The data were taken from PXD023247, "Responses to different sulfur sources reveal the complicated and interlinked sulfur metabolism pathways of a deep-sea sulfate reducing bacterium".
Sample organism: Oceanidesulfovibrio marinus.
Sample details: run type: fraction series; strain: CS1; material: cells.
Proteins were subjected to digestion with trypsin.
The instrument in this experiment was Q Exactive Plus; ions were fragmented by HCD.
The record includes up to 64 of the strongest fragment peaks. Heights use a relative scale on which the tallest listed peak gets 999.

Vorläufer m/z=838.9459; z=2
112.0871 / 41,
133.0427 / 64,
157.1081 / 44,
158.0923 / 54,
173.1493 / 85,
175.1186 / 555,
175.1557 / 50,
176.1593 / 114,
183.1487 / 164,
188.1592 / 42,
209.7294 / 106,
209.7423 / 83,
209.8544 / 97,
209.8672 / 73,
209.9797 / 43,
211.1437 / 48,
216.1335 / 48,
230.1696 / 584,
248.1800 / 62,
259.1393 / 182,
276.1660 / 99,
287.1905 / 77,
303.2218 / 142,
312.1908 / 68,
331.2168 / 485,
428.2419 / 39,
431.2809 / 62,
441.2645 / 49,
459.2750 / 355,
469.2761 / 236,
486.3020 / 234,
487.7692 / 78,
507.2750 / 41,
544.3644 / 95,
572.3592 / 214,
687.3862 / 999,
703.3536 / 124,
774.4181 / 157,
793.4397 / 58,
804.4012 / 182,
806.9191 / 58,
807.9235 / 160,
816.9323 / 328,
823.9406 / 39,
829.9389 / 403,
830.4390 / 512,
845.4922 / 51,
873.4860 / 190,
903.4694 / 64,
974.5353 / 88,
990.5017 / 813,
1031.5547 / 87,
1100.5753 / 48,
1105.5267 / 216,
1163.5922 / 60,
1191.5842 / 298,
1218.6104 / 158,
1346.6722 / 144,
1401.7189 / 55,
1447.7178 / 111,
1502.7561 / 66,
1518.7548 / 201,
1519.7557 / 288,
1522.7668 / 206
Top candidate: [TMT6plex]-TQLDSVTGC[Carbamidomethyl]PITR (99%)
Elemental formula: C67[13C]4H122N19[15N]O24S; Calculated mass: 1675.8766 Da; Mass error: +0.4 ppm; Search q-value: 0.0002; Order taken from the database: P10-I11
Annotation: 175.1186 is y1, 276.1660 is y2, 486.3020 is y4, 703.3536 is y6, 804.4012 is y7, 903.4694 is y8, 990.5017 is y9, 1105.5267 is y10, 1218.6104 is y11, 1346.6722 is y12, 331.2168 is b1, 459.2750 is b2, 572.3592 is b3, 687.3862 is b4, 774.4181 is b5, 873.4860 is b6, 974.5353 is b7, 1031.5547 is b8, 1191.5842 is b9, 1401.7189 is b11, 1502.7561 is b12, 157.1081 is y1-H2O, 158.0923 is y1-NH3, 259.1393 is y2-NH3, 469.2761 is y4-NH3, 441.2645 is b2-H2O, 303.2218 is a1, 431.2809 is a2, 544.3644 is a3, 845.4922 is a6, 1163.5922 is a9, 829.9389 is p-H2O++, 183.1487 is int. PI-CO, 211.1437 is int. PI, 312.1908 is int. PIT, 112.0871 is R-NH3 immonium, 133.0427 is C(cam) immonium, 230.1696 is tag ion, 830.4390 is p-H2O++ iso1